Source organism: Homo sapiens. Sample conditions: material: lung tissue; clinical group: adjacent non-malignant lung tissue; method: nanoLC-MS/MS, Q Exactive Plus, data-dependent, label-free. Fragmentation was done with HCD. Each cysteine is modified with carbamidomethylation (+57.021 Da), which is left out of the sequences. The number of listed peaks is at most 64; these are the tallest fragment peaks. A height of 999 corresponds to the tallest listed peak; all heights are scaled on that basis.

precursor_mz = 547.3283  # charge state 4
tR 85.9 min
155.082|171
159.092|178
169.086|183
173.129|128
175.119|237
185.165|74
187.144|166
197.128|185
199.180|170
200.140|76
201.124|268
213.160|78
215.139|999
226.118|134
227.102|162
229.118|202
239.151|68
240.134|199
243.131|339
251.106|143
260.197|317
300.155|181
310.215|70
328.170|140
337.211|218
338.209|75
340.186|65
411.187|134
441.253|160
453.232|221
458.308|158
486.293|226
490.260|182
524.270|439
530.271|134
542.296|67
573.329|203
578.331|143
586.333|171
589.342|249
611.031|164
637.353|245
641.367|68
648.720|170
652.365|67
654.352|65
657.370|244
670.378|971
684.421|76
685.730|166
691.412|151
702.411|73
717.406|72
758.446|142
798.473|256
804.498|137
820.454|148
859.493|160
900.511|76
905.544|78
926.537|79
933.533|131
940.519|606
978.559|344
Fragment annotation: 260.197 -> y2; 486.293 -> y4; 573.329 -> y5; 670.378 -> y6; 798.473 -> y7; 926.537 -> y8; 859.493 -> y15 2+; 611.031 -> y16 3+; 648.720 -> y17 3+; 243.131 -> b2; 820.454 -> b7; 933.533 -> b8; 652.365 -> y6-H2O; 338.209 -> b3-H2O; 215.139 -> a2; 905.544 -> a8; 340.186 -> int(PEL); 411.187 -> int(PSPE); 524.270 -> int(PSPEL)
Candidates:
1. LELLDHVLLTLQKPSPELK (firm)
Chemical formula: C101H172N24O29; Monoisotopic mass: 2185.2722 Da; Protein match: Talin-1 (TLN1, Q9Y490); Protein positions: 2248-2266; Observed mass: 2185.284 Da